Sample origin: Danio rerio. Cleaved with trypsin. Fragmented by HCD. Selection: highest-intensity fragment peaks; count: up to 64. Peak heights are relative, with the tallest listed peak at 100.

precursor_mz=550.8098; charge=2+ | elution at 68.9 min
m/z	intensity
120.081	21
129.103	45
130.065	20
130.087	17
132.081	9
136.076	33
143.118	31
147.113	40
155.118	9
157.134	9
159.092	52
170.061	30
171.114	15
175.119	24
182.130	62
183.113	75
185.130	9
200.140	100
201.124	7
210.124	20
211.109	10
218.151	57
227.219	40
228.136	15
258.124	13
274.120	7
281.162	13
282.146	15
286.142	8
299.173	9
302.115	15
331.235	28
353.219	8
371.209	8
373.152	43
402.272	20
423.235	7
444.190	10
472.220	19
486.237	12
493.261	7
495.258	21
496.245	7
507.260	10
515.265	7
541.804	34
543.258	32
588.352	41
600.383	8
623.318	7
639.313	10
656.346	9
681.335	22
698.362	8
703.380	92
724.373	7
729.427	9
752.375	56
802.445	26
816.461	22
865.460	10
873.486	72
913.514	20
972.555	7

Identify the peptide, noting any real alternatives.
QVAVDWAIAK [99%]

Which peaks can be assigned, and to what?
129.103 y1-H2O, 130.087 y1-NH3, 143.118 internal-VA-CO, 147.113 y1, 157.134 internal-AI-CO, 159.092 imm. W, 171.114 internal-VA, 185.130 internal-AI, 200.140 a2, 201.124 y2-NH3, 210.124 b2-H2O, 211.109 b2-NH3, 218.151 y2, 228.136 b2, 258.124 internal-WA, 274.120 internal-DW-CO, 281.162 b3-H2O, 282.146 b3-NH3, 286.142 internal-AVD, 299.173 b3, 302.115 internal-DW, 331.235 y3, 371.209 internal-WAI, 373.152 internal-DWA, 402.272 y4, 472.220 internal-AVDW, 486.237 internal-DWAI, 495.258 b5-H2O, 496.245 b5-NH3, 541.804 precursor-H2O++, 588.352 y5, 681.335 b6-H2O, 703.380 y6, 752.375 b7-H2O, 802.445 y7, 865.460 b8-H2O, 873.486 y8, 972.555 y9